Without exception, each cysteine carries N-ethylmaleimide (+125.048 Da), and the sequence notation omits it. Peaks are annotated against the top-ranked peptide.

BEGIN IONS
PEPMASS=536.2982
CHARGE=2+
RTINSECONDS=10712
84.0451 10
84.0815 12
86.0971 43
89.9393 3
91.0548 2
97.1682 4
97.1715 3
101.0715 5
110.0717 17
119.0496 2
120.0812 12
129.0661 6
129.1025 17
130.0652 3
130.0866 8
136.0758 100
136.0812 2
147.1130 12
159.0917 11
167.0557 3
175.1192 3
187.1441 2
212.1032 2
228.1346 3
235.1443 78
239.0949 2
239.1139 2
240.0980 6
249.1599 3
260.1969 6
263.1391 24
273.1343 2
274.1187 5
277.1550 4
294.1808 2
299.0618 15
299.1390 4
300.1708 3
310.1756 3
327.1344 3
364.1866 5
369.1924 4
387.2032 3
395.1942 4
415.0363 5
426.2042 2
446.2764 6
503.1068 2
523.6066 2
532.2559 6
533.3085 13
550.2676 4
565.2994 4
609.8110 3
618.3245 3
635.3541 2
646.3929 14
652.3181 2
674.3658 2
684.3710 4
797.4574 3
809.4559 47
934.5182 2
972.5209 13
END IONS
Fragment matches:
mz,ion
147.1130,y_1+
260.1969,y_2+
446.2764,y_3+
533.3085,y_4+
646.3929,y_5+
809.4559,y_6+
972.5209,y_7+
263.1391,b_2+
426.2042,b_3+
129.1025,y_1-H2O+
130.0866,y_1-NH3+
235.1443,a_2+
249.1599,int YL-CO
274.1187,int SW
277.1550,int YL
299.1390,int YY-CO
300.1708,int WL
327.1344,int YY
364.1866,int YLS
369.1924,int LSW-H2O
387.2032,int LSW
550.2676,int YLSW
84.0815,immonium K-NH3
86.0971,immonium L/I
136.0758,immonium Y
159.0917,immonium W
Candidates, best first:
1. VYYLSWLK | 99%
Mods: none
Calculated monoisotopic mass: 1070.5801 Da
Mass error: +1.7 ppm
Share of listed intensity explained: 74%
Cleavages seen: 7 of 7

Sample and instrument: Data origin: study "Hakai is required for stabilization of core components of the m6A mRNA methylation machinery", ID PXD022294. The sample material stems from Drosophila melanogaster. Sample details: strain: S2R+; material: cells; genotype: control knockdown (lacZ dsRNA). Proteolysis was carried out with trypsin. Run on Q Exactive Plus, fragmented with HCD.